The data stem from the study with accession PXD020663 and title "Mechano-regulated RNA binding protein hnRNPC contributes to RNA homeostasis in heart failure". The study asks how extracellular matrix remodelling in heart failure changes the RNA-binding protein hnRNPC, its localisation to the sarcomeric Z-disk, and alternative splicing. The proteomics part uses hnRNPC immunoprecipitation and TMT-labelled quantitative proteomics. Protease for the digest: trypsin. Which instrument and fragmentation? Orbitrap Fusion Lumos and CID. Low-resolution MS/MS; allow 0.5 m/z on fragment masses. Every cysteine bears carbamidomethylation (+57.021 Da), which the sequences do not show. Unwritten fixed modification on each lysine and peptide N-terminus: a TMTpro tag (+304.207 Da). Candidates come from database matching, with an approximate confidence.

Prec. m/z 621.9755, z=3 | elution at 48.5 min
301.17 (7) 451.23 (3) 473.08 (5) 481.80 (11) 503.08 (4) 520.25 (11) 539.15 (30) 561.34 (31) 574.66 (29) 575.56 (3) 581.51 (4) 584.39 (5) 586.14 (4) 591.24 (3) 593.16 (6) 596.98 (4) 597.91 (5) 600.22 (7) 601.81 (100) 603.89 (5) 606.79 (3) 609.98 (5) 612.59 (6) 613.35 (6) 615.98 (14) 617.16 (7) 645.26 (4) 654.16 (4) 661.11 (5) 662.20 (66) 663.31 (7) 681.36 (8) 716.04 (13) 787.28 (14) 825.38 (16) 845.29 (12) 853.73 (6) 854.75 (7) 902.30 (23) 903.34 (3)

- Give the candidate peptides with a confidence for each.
  ELDYHDAVNVNDR (confidence 99%)

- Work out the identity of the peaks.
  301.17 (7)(?) 451.23 (3)(?) 473.08 (5)(?) 481.80 (11)(b5++) 503.08 (4)(y4) 520.25 (11)(y9++) 539.15 (30)(b6++) 561.34 (31)(?) 574.66 (29)(b7++) 575.56 (3)(?) 581.51 (4)(?) 584.39 (5)(?) 586.14 (4)(?) 591.24 (3)(?) 593.16 (6)(?) 596.98 (4)(?) 597.91 (5)(?) 600.22 (7)(?) 601.81 (100)(y10++) 603.89 (5)(?) 606.79 (3)(?) 609.98 (5)(?) 612.59 (6)(?) 613.35 (6)(?) 615.98 (14)(precursor-H2O+++) 617.16 (7)(?) 645.26 (4)(?) 654.16 (4)(?) 661.11 (5)(?) 662.20 (66)(b3) 663.31 (7)(b3 iso1) 681.36 (8)(b9++) 716.04 (13)(y12++) 787.28 (14)(y7) 825.38 (16)(b4) 845.29 (12)(b12++) 853.73 (6)(?) 854.75 (7)(?) 902.30 (23)(y8) 903.34 (3)(y8 iso1)

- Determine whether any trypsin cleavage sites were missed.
  The peptide contains none.

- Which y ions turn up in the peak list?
  y4, y7, y8, y9, y10 and y12.

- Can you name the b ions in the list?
  b3, b4, b5, b6, b7, b9 and b12.

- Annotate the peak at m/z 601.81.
  The peak at m/z 601.81 is y10++: the last 10 residues (YHDAVNVNDR), charge 2+.